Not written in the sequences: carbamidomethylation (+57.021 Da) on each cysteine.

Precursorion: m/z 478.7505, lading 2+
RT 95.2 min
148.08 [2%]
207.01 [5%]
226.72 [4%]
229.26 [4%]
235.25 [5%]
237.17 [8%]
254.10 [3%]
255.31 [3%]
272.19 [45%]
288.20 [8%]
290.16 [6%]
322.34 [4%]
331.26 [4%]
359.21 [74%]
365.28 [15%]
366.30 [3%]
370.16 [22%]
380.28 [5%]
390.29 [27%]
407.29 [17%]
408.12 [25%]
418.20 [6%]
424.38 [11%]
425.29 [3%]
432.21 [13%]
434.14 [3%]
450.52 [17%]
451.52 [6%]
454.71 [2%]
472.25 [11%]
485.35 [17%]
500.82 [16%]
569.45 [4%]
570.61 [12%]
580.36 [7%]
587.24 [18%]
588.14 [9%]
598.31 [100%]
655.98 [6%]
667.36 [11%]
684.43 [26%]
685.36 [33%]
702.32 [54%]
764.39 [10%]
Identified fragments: 272.19 y2 +PR; 359.21 y3 +S; 472.25 y4 +L; 587.24 y5 +D; 702.32 y6 +D; 408.12 y7²⁺ +L; 370.16 b3 +[Formyl]-ILD; 485.35 b4 +D; 598.31 b5 +L; 685.36 b6 +S; 254.10 y2-H2O; 569.45 y5-H2O; 684.43 y6-H2O; 237.17 b2-H2O; 580.36 b5-H2O; 667.36 b6-H2O; 764.39 b7-H2O
Proposed peptide: [Formyl]-ILDDLSPR (good, 90%)
Calculated mass: 955.4975 Da; Precursor mass error: -11.5 ppm; Bond coverage: 6 of 7; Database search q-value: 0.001; Protein match: Inter-alpha-trypsin inhibitor heavy chain H4 (ITIH4, Q14624); Residues: 300-307; Precursor neutral mass: 955.486 Da; Residues whose order the peaks leave open: P7-R8

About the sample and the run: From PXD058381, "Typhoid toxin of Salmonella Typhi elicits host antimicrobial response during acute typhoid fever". The specimen is from Homo sapiens. Conditions of this sample: material: blood plasma, immunodepleted of 14 abundant proteins. Proteolysis: trypsin. The mass spectrometer used was LTQ Orbitrap Elite, with CID as the fragmentation method. MS2 resolution: low (0.5 m/z tolerance).